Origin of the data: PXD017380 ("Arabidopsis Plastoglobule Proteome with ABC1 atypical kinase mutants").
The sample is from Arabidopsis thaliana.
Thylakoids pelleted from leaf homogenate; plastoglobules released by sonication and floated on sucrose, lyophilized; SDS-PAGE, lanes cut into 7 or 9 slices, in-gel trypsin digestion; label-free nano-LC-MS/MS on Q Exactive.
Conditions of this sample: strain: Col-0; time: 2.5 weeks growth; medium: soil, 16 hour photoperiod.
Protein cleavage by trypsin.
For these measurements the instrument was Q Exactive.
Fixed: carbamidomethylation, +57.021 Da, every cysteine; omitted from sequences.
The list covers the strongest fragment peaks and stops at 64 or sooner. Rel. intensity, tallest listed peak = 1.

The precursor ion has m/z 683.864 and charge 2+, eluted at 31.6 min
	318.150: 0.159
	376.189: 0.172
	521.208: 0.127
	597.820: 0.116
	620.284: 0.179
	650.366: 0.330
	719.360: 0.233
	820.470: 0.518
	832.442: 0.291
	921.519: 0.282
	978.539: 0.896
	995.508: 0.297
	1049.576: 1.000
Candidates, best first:
  VAM(+15.99)AGTGIYQLAR (90%)
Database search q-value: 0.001
Protein match: Mitochondrial pyruvate carrier 4 (MPC4, O49636)
Precursor neutral mass: 1365.713 Da
Order not fixed by the main ion series: V1-M3, G7-I8, Y9-R13
Annotated peaks: {"650.366": "y5", "820.470": "y7", "921.519": "y8", "978.539": "y9", "1049.576": "y10", "318.150": "b3"}